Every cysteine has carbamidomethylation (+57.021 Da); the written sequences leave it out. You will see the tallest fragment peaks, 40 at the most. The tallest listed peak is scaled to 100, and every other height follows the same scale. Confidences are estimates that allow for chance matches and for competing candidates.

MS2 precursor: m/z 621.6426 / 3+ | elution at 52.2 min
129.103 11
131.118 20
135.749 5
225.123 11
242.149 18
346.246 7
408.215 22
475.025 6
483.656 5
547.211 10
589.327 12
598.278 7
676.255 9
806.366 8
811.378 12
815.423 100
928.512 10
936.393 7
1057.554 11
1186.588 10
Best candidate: LQSGSGFEELPENEKAK
Confidence: probable
Formula: C80H127N21O30 | Monoisotopic mass: 1861.9058 Da | Intensity explained: 79% | From protein: FMN dependent NADH:quinone oxidoreductase (azoR, A0ABM5M1B0)
Assigned peaks:
129.103 y1-H2O
225.123 b2-NH3
242.149 b2
346.246 y3
408.215 y7^2
589.327 y5
598.278 PENEK internal
806.366 b8
811.378 y15^2
815.423 y7
928.512 y8
1057.554 y9
1186.588 y10

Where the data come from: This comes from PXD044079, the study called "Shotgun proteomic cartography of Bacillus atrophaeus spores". The origin of the sample is Bacillus atrophaeus ATCC 9372. Cleaved with trypsin. The peptides were measured on Q Exactive HF.